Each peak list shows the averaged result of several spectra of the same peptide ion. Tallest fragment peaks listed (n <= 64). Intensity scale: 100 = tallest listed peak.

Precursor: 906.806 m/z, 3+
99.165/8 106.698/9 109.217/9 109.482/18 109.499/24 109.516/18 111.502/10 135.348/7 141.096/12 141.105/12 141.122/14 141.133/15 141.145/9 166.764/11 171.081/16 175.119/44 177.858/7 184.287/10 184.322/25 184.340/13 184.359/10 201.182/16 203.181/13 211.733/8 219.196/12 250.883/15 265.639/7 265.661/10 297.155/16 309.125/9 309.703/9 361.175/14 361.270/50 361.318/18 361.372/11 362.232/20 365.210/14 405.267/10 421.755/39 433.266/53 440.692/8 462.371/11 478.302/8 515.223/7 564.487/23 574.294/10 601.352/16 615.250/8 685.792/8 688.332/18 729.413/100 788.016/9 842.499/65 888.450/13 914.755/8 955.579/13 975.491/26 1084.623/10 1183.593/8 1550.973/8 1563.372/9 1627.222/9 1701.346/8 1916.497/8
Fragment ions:
y1: 175.119
y5: 574.294
y6: 688.332
y8: 888.450
y9: 975.491
b1: 362.232
b2: 433.266
b4: 601.352
b5: 729.413
b6: 842.499
b7: 955.579
b8: 1084.623
a2: 405.267
int(PAQ): 297.155
Best candidate: (itraq8)-GAPAQLIEAMNTLESSINGNLDR (prob. 99%)
Chemical formula: C107[13C]7H192N33[15N]O40S
Protein: Vacuolar-sorting protein BRO1 (BRO1, F4HXZ1)
Position in protein: 299-321
Species: Arabidopsis thaliana
Stretches of unproven order: P3-A4, A9-E14, S16-I17, G19-D22

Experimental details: Taxon: Arabidopsis thaliana. These are HCD spectra.